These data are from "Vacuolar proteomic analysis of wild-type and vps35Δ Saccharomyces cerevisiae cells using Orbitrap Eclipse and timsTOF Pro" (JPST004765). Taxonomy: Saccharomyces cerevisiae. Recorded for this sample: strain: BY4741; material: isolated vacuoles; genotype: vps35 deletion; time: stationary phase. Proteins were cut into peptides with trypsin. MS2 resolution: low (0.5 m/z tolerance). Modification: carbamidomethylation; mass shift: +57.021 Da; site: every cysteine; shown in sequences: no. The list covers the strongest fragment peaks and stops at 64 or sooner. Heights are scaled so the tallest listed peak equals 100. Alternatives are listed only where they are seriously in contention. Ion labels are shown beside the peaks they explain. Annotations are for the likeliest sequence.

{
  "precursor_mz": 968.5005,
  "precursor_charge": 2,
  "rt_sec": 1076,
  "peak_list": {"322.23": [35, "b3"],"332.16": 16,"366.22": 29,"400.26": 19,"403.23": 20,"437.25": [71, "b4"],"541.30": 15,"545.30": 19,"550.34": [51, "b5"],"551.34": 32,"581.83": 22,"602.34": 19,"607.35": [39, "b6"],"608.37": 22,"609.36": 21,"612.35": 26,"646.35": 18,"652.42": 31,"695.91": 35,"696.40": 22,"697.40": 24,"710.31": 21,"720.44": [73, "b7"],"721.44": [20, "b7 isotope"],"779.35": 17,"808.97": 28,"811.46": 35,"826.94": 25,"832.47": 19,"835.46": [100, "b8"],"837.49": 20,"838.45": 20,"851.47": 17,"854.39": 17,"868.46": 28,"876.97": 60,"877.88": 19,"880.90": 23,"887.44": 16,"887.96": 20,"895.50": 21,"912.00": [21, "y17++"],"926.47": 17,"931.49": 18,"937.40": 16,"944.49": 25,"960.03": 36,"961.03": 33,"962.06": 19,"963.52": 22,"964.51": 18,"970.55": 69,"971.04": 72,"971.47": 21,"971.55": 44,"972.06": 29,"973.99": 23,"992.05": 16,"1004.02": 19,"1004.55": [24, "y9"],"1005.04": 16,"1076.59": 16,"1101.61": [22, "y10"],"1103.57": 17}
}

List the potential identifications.
LAHDLGLDPNNMIAQSVK [secure]